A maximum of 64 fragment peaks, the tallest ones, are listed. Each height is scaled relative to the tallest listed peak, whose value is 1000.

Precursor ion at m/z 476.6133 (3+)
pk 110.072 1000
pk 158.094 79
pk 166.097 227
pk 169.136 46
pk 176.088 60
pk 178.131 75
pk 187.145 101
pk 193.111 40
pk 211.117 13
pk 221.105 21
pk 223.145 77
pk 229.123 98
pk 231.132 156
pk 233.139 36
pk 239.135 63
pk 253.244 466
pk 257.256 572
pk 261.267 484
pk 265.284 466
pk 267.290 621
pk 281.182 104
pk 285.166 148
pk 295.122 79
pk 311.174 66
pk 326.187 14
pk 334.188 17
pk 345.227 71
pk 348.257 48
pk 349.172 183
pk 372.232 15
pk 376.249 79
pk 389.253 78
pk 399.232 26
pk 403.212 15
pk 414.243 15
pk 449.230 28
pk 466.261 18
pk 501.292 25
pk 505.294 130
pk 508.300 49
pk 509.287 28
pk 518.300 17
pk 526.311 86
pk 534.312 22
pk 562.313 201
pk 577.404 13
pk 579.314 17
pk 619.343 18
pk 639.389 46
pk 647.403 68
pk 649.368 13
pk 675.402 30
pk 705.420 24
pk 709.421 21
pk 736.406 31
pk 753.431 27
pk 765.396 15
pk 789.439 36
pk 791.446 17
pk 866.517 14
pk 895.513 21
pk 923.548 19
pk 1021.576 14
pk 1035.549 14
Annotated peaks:
m/z 110.072: imm H
m/z 158.094: y1-17
m/z 348.257: a1
m/z 376.249: b1
m/z 389.253: y3
m/z 505.294: b2
m/z 508.300: y4-18
m/z 509.287: y4-17
m/z 526.311: y4
m/z 534.312: a3
m/z 562.313: b3
m/z 639.389: y5
m/z 647.403: a4
m/z 675.402: b4
m/z 736.406: y6-17
m/z 753.431: y6
m/z 789.439: b5
m/z 866.517: y7
m/z 923.548: y8
m/z 1021.576: b7-18
m/z 1035.549: y9-17
Best match: [TMTpro]-AEGLNLHTIR
ID confidence: 0.99
Modified residues: a TMTpro tag on the N-terminus
Elemental formula: C56[13C]7H107N17[15N]2O18
Error: -2.5 ppm
Matched intensity: 31%
Bond coverage: 7 of 9
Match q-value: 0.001
Observed mass: 1426.818 Da
Order not fixed by the main ion series: T8-R10

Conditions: The specimen is from Cricetulus griseus. Conditions of this sample: run type: fraction series; strain: CHO-K1 GS; material: cells; extract: tryptic peptides, high pH reversed-phase fraction; fraction: fraction 3. Digestion protease: trypsin. These spectra were measured on timsTOF Pro.